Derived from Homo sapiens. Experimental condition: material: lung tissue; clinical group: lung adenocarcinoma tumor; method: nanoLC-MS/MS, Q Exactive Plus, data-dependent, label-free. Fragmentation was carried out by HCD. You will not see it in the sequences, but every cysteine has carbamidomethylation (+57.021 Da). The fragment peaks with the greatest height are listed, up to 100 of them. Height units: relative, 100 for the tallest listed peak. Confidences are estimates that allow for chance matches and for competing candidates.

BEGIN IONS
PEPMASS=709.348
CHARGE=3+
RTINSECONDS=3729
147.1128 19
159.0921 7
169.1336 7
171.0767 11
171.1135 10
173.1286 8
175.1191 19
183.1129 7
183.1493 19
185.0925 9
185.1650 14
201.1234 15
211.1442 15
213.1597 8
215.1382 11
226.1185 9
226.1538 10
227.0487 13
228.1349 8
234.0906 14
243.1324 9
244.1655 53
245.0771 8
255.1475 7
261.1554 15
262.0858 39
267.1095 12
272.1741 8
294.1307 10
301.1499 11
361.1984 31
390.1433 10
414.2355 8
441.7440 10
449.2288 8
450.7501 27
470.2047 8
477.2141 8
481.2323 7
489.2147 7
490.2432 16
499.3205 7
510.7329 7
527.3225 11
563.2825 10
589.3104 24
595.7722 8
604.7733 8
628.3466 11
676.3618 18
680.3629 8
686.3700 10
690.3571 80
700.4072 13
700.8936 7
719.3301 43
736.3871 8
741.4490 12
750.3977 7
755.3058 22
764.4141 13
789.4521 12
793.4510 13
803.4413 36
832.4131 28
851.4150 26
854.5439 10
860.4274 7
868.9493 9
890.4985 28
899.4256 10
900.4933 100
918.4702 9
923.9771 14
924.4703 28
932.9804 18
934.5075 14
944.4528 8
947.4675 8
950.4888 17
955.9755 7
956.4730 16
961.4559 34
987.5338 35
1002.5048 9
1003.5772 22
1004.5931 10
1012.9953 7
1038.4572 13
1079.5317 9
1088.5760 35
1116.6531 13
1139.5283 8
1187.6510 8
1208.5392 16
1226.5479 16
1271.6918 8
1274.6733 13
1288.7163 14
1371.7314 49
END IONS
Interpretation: TCQVEHPSVTSPLTVEWR (confident, 99%)
Modified residues: only the fixed ones | Formula: C92H144N26O30S | Residues whose order the peaks leave open: E5-H6
Assigned peaks: 159.0921 is immonium W; 173.1286 is internal-VT-CO; 175.1191 is y1; 183.1129 is internal-VT-H2O; 183.1493 is internal-PL-CO; 185.0925 is internal-PS; 201.1234 is internal-VT; 211.1442 is internal-PL; 215.1382 is internal-LT; 228.1349 is internal-QV; 234.0906 is a2; 262.0858 is b2; 267.1095 is internal-EH; 361.1984 is y2; 390.1433 is b3; 441.7440 is y7-H2O++; 450.7501 is y7++; 470.2047 is b8++; 489.2147 is b4; 490.2432 is y3; 510.7329 is b9-H2O++; 589.3104 is y4; 604.7733 is b11-H2O++; 686.3700 is y12++; 690.3571 is y5; 755.3058 is b6; 803.4413 is y6; 868.9493 is y15++; 900.4933 is y7; 923.9771 is y16-H2O++; 924.4703 is y16-NH3++; 932.9804 is y16++; 987.5338 is y8; 1012.9953 is y17++; 1038.4572 is b9; 1088.5760 is y9; 1139.5283 is b10; 1187.6510 is y10; 1208.5392 is b11-H2O; 1226.5479 is b11; 1274.6733 is y11; 1371.7314 is y12